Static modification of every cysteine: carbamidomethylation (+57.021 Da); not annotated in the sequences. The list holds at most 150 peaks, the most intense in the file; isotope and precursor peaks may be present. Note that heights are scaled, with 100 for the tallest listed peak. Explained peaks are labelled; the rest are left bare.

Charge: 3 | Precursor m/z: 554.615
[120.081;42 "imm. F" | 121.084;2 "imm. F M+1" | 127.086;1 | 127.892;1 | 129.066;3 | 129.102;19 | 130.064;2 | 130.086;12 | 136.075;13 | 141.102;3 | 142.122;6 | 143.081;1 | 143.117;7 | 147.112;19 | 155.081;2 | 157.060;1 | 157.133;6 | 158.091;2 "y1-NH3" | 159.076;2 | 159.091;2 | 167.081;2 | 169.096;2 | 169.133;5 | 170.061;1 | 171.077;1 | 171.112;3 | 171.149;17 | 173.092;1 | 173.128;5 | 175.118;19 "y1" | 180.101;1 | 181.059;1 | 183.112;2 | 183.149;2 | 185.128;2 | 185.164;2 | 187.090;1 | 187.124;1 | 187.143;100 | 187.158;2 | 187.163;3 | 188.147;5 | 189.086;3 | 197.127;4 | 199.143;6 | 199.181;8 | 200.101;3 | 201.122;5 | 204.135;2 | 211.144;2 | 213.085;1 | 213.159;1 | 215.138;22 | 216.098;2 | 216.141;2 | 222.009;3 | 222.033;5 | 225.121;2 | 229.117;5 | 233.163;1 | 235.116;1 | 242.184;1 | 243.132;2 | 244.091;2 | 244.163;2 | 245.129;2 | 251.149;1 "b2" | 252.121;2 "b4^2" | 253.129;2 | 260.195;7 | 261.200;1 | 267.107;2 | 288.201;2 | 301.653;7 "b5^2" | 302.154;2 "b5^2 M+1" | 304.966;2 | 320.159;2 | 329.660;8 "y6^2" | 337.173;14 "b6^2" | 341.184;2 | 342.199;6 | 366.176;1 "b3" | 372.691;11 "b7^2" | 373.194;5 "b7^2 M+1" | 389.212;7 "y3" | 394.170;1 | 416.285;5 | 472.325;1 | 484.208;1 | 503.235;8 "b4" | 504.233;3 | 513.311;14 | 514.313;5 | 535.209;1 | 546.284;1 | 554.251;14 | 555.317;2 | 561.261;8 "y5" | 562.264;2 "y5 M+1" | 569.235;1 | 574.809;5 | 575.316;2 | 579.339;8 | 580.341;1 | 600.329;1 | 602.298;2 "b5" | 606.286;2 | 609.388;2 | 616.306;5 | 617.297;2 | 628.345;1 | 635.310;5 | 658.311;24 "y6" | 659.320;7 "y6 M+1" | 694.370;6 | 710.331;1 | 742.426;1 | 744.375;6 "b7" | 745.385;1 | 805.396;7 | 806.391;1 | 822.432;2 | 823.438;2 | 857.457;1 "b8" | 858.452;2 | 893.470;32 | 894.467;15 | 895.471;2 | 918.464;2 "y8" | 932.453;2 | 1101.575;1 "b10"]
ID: HLDHVAALFPGDVDR (99%)
Mods: none | Intensity explained: 26% | Protein match: Glycogen phosphorylase, brain form (Pygb, Q8CI94) | Protein positions: 411-425 | Protein's organism: Mus musculus | Measured neutral mass: 1660.823 Da

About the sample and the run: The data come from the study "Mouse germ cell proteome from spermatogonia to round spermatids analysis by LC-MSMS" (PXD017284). Sample species: Mus musculus. Conditions of this sample: material: male germ cells; fraction: fraction 2. Peptides were produced with trypsin as the protease. The instrument in this experiment was Q Exactive HF; ions were fragmented by HCD.